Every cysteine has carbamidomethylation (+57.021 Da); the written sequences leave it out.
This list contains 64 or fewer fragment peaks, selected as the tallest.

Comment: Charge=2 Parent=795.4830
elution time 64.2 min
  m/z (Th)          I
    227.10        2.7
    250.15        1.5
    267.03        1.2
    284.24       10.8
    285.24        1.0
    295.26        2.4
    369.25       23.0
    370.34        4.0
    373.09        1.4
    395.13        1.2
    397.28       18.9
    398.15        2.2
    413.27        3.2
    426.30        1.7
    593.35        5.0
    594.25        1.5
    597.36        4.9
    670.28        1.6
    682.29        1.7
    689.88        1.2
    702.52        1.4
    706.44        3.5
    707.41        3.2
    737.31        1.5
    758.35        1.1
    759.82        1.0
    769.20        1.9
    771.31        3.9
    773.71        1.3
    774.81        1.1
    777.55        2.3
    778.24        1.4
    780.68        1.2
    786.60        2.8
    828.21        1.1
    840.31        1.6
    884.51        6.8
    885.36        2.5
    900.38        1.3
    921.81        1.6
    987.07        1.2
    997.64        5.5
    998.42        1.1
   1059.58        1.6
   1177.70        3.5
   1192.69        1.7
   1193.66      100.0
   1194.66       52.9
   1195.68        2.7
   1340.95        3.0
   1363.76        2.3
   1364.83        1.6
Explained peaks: b2 (227.10), y2 (250.15), b3 (284.24), a4 (369.25), b4 (397.28), b4 M+1 (398.15), y3 (413.27), b6 (593.35), b6 M+1 (594.25), y10++ (597.36), b7 (706.44), y6 (771.31), prec-H2O++ (786.60), y7 (884.51), y7 M+1 (885.36), y8 (997.64), b11 (1177.70), y10 (1193.66), y10 M+1 (1194.66), b12 (1340.95), y12 (1363.76), y12 M+1 (1364.83)
Top hit: ILGIPVIITEQYPK[+6.0201]
Est. probability: 99%
Mods: a heavy SILAC label on K14; Formula: C70[13C]6H126N16O20; Calculated monoisotopic mass: 1588.9536 Da; Error: -1.3 ppm; Intensity explained: 84%; Backbone bonds with an ion: 8 of 13; Species: Mus musculus; Measured neutral mass: 1588.951 Da

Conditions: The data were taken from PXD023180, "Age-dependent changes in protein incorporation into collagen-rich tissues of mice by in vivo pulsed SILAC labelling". The sample under study is from Mus musculus. The proteins had been digested by trypsin. MS/MS fragmentation: CID. Fragment masses are of low resolution, good to about 0.5 m/z.